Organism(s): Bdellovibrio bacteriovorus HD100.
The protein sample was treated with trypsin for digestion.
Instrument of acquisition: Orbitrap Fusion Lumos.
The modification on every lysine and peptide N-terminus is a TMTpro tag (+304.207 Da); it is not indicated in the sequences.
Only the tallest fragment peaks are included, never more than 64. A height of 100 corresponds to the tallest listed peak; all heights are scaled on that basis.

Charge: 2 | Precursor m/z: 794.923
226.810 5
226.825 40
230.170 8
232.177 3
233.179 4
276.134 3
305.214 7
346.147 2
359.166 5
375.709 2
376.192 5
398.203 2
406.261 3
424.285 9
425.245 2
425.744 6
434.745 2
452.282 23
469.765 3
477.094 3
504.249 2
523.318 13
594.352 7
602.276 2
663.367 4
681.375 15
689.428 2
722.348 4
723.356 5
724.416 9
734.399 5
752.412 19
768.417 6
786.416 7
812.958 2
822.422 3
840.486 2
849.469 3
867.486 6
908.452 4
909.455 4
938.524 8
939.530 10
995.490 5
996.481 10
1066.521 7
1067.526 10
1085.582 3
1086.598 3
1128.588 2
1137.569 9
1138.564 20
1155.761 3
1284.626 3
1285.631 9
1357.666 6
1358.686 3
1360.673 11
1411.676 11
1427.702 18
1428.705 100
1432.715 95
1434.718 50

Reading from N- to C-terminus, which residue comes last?
R, arginine.

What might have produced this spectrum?
FAASSVAFQSGGR 99%

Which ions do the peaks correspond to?
452.28 -> b1, 681.38 -> b4, 523.32 -> b2, 939.53 -> b7 isotope, 1137.57 -> y12, 424.29 -> a1, 938.52 -> b7, 305.21 -> whole tag, 786.42 -> p-NH3++, 594.35 -> b3, 1066.52 -> y11, 768.42 -> b5, 867.49 -> b6, 995.49 -> y10, 376.19 -> y4, 359.17 -> y4-NH3, 663.37 -> b4-H2O, 909.46 -> y9 isotope, 908.45 -> y9, 722.35 -> y7, 849.47 -> b6-H2O, 1085.58 -> b8, 504.25 -> y5

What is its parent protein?
Thymidylate kinase (tmk, Q6MP28), residues 99 to 111.

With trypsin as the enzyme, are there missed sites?
None present.

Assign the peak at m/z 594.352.
The m/z 594.352 peak is b3, meaning the first 3 residues (FAA), charge 1+.

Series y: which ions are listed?
y4, y5, y7, y9, y10, y11 and y12.